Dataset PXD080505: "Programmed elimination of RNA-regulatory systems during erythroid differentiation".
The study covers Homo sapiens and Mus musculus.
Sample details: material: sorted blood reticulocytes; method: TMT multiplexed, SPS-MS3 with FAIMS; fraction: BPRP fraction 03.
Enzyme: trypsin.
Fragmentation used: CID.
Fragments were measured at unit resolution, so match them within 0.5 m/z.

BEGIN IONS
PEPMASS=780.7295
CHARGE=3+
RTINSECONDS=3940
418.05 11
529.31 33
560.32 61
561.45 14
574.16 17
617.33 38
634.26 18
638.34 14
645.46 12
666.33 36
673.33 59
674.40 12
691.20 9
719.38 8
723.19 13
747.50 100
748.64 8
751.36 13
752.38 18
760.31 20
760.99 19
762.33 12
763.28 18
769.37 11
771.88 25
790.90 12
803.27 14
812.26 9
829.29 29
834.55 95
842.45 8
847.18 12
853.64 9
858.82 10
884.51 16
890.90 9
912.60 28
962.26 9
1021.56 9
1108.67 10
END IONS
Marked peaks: y13++ = 747.50 | y15++ = 834.55 | y3+ = 560.32 | b6+ = 673.33 | y4+ = 617.33 | b8-H2O+ = 829.29 | y17++ = 912.60 | b7+ = 760.31 | y11++ = 634.26 | b5+ = 574.16 | y5+ = 803.27 | y3+ M+1 = 561.45 | b6+ M+1 = 674.40 | y14++ = 790.90 | b16++ = 769.37 | b3+ = 418.05 | y18++ = 962.26 | b18++ = 890.90
Interpretation: [Acetyl]-M[Oxidation]DLVGVSSPEPGPAAAWGPSK[TMT6plex]
Probability correct: 99%
PTMs: acetylation on the N-terminus, oxidation on M1 and a TMT 6/10/11-plex tag on K21 | Formula: C101[13C]4H163N24[15N]O33S | Theoretical neutral mass: 2339.1670 Da | Intensity explained: 63% | Bonds covered: 10 of 20 | Protein's organism: Mus musculus | Neutral mass: 2339.167 Da | Residues the ladder does not order: M1-L3, P9-E10, P11-A16, P19-K21